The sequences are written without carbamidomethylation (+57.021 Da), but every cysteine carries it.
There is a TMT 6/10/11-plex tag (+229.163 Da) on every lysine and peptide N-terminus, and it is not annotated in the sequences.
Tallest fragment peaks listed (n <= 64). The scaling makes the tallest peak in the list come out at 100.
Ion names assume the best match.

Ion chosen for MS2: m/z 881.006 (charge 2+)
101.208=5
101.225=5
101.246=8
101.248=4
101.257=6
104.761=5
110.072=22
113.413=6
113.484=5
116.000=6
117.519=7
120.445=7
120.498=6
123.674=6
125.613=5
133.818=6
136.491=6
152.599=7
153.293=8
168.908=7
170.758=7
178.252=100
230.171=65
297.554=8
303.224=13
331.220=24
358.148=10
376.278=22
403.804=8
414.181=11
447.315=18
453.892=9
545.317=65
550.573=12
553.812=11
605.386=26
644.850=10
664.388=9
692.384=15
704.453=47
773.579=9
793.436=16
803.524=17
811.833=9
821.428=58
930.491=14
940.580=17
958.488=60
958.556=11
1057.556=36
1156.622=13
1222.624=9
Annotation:
Imm-H: 110.072
cleaved tag: 230.171
a1: 303.224
b1: 331.220
y1: 376.278
int. FEH: 414.181
y2: 447.315
b3: 545.317
y4: 605.386
a4: 664.388
b4: 692.384
y5: 704.453
a5: 793.436
y6: 803.524
b5: 821.428
a6: 930.491
y7: 940.580
b6: 958.488
b7: 1057.556
b8: 1156.622
Suggested sequence: TVDFEHVVASAK
Confidence in the match: almost certain
Elemental formula: C74[13C]8H131N17[15N]2O23; Species: Desulfitobacterium hafniense; Neutral mass: 1759.997 Da; Residues the ladder does not order: V2-D3, A9-S10

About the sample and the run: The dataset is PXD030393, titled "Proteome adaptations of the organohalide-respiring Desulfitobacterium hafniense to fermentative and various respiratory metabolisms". In terms of species, the sample is from Desulfitobacterium hafniense DCB-2. Sample conditions: strain: DCB-2; material: cells; extract: OFF-Gel peptide fraction; fraction: 05. Digestion was done with trypsin. Peptides were fragmented with HCD and the spectra were recorded on Orbitrap Fusion Lumos.